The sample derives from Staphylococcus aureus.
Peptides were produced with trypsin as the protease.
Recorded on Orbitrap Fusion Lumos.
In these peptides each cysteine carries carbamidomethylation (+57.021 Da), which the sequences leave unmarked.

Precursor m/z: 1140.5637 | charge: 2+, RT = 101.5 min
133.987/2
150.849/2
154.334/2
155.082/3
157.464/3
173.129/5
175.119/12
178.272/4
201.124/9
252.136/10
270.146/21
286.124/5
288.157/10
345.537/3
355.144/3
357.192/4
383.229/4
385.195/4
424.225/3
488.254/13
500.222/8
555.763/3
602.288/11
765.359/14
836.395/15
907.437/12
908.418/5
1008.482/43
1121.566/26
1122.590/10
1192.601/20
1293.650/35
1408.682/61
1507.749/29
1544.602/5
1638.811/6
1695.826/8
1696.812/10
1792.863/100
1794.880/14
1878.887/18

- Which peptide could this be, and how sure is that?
  VTSISPGMVDTAITAAYNPTDR (confidence 0.99)

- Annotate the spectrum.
  175.119,y(1)
488.254,y(4)
602.288,y(5)
765.359,y(6)
836.395,y(7)
907.437,y(8)
1008.482,y(9)
1121.566,y(10)
1192.601,y(11)
1293.650,y(12)
1408.682,y(13)
1507.749,y(14)
1638.811,y(15)
1695.826,y(16)
201.124,b(2)
288.157,b(3)
270.146,b(3)-H2O
383.229,b(4)-H2O
173.129,a(2)
155.082,internal-PG
286.124,internal-PGM
385.195,internal-PGMV
500.222,internal-PGMVD